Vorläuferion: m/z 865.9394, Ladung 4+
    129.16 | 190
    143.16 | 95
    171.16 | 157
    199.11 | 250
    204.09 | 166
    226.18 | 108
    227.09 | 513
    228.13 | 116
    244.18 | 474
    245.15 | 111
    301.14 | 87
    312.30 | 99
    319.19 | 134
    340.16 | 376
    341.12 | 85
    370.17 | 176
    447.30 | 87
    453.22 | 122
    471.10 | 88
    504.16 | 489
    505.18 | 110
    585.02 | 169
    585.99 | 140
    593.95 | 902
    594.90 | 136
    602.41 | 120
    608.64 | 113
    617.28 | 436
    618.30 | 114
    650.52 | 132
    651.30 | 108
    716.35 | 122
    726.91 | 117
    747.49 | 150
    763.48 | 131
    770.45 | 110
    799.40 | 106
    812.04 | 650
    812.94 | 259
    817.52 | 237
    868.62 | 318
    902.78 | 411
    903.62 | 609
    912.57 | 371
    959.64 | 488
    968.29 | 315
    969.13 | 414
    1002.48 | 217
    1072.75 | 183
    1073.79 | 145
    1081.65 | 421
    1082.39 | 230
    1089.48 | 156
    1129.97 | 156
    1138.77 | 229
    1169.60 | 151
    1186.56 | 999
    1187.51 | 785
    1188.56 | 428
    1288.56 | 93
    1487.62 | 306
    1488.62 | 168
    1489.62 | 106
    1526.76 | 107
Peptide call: AVLGNKEHQSEN[Deamidated]GQEISLPELPSGQTVIGQDGK
Confidence: moderate
Also possible: AVLGN[Deamidated]KEHQSENGQEISLPELPSGQTVIGQDGK [very weak]; AVLGNKEHQ[Deamidated]SENGQEISLPELPSGQTVIGQDGK [very weak]; AVLGNKEHQSENGQ[Deamidated]EISLPELPSGQTVIGQDGK [very weak]
Positional isomers that this scan does not fully resolve.
Measured neutral mass: 3459.728 Da
Interpreted peaks, assuming the first:
1186.56,y12
593.95,y12^2
1187.51,y12 M+1
812.04,b15^2
504.16,y5
959.64,b18-H2O^2
617.28,y6
1081.65,b20^2
868.62,b16^2
968.29,b18^2
817.52,y8
1002.48,y10
129.16,y1-H2O
204.09,y2
171.16,b2
1089.48,y11
1169.60,y12-NH3
747.49,b14^2
319.19,y3
650.52,y13^2
763.48,y15^2
716.35,y7
618.30,y6 M+1
505.18,y5 M+1
799.40,y8-H2O
143.16,a2
301.14,y3-H2O
447.30,y4

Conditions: The sample comes from Xenopus laevis. Experimental condition: material: egg extract; extract: biotinylated H3.3 N-terminal tail peptide pull-down, streptavidin beads. Proteins were digested with trypsin. Which instrument and fragmentation? Orbitrap Fusion and HCD. MS2 resolution: low (0.5 m/z tolerance).